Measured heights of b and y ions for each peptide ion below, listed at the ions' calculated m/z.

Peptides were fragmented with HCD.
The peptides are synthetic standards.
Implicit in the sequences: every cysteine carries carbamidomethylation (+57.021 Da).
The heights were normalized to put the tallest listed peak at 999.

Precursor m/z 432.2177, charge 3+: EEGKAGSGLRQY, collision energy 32
182.081 (442) "y1"
259.092 (96) "b2"
362.193 (47) "y6 2+"
466.241 (999) "y3"
493.257 (48) "b10 2+"
518.780 (257) "y10 2+"
579.325 (331) "y4"
636.346 (659) "y5"
723.378 (258) "y6"
780.400 (390) "y7"
851.437 (550) "y8"

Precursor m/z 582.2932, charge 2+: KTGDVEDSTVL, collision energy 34
132.102 (999) "y1"
230.150 (65) "b2"
231.170 (591) "y2"
287.171 (19) "b3"
315.658 (100) "b6 2+"
332.218 (10) "y3"
373.172 (244) "b7 2+"
402.198 (198) "b4"
416.688 (28) "b8 2+"
467.212 (20) "b9 2+"
501.267 (366) "b5"
630.309 (303) "b6"
745.336 (321) "b7"
832.368 (158) "b8"
933.416 (732) "b9"
934.436 (221) "y9"
1032.484 (192) "b10"

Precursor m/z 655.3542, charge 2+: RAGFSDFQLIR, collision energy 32
175.119 (710) "y1"
228.146 (29) "b2"
285.167 (11) "b3"
288.203 (52) "y2"
317.651 (8) "b6 2+"
391.185 (74) "b7 2+"
401.287 (38) "y3"
432.235 (30) "b4"
455.214 (89) "b8 2+"
511.756 (57) "b9 2+"
519.267 (39) "b5"
529.346 (35) "y4"
568.298 (10) "b10 2+"
634.294 (999) "b6"
676.414 (986) "y5"
781.363 (115) "b7"
791.441 (37) "y6"
878.473 (65) "y7"
909.421 (259) "b8"
1022.505 (226) "b9"
1025.542 (24) "y8"
1082.563 (121) "y9"
1135.589 (169) "b10"
1153.600 (207) "y10"

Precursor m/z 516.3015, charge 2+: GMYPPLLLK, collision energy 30
147.113 (29) "y1"
189.069 (122) "b2"
260.197 (15) "y2"
292.213 (12) "y5 2+"
340.739 (283) "y6 2+"
352.133 (32) "b3"
373.281 (17) "y3"
422.271 (109) "y7 2+"
486.365 (11) "y4"
583.418 (267) "y5"
680.471 (999) "y6"
843.534 (282) "y7"

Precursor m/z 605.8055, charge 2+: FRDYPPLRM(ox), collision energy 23
166.053 (252) "y1"
304.177 (173) "b2"
419.204 (999) "b3"
523.283 (607) "b8 2+"
532.291 (308) "y4"
582.267 (196) "b4"
629.344 (351) "y5"
792.407 (887) "y6"
889.457 (299) "b7"
907.434 (288) "y7"

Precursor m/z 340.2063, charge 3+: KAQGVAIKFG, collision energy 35
164.603 (157) "b3 2+"
193.113 (19) "b4 2+"
200.139 (220) "b2"
223.108 (163) "y2"
232.647 (30) "y4 2+"
268.166 (34) "y5 2+"
328.198 (274) "b3"
351.203 (999) "y3"
385.219 (951) "b4"
464.287 (184) "y4"
484.288 (192) "b5"
535.324 (158) "y5"
555.325 (21) "b6"

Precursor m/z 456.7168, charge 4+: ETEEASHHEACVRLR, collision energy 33
175.119 (190) "y1"
231.098 (166) "b2"
347.519 (106) "y8 3+"
387.724 (214) "y6 2+"
393.205 (430) "y9 3+"
422.216 (252) "y10 3+"
445.895 (453) "y11 3+"
452.245 (390) "y7 2+"
488.909 (391) "y12 3+"
520.775 (999) "y8 2+"
531.923 (310) "y13 3+"
589.304 (210) "y9 2+"
632.820 (151) "y10 2+"
668.339 (224) "y11 2+"
732.860 (100) "y12 2+"

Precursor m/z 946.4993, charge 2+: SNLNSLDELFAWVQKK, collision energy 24
147.113 (135) "y1"
202.082 (576) "b2"
275.208 (411) "y2"
315.166 (416) "b3"
403.266 (595) "y3"
429.209 (214) "b4"
502.335 (691) "y4"
516.241 (324) "b5"
629.325 (84) "b6"
688.414 (638) "y5"
732.398 (296) "y12 2+"
744.352 (428) "b7"
759.451 (840) "y6"
789.420 (626) "y13 2+"
845.962 (882) "y14 2+"
902.983 (143) "y15 2+"
906.520 (888) "y7"
986.479 (342) "b9"
1019.604 (409) "y8"
1148.646 (551) "y9"
1204.584 (116) "b11"
1263.673 (999) "y10"
1376.757 (412) "y11"
1390.664 (211) "b12"
1463.789 (420) "y12"